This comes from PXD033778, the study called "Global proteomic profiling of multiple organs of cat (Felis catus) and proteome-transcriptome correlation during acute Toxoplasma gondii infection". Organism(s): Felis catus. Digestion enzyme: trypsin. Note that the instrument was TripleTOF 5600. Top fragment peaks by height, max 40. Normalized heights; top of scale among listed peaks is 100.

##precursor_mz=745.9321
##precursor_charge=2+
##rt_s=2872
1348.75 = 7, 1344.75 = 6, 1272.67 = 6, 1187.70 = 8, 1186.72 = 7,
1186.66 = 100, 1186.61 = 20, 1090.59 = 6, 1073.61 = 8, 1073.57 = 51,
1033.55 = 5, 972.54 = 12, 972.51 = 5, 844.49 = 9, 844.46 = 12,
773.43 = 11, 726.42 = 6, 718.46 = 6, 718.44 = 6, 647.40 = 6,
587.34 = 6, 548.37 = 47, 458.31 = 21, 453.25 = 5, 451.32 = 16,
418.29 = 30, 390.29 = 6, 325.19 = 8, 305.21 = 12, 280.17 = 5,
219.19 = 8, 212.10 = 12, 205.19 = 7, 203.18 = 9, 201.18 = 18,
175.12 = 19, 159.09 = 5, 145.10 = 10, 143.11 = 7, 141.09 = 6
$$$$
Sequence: [iTRAQ8plex]-LTQAWEGLLR (confident)
Mods: an iTRAQ 8-plex tag on the N-terminus
Molecular formula: C61[13C]7H111N18[15N]O18
Theoretical neutral mass: 1489.8560 Da
Error: -4.2 ppm
Backbone bonds with an ion: 8 of 9
Interpreted peaks: 159.09: immonium W, 175.12: y1, 305.21: cleaved tag, 390.29: a1, 418.29: b1, 458.31: y4, 587.34: y5, 647.40: b3, 718.44: b4, 773.43: y6, 844.46: y7, 972.54: y8, 1033.55: b6, 1073.57: y9, 1090.59: b7, 1186.66: b8-17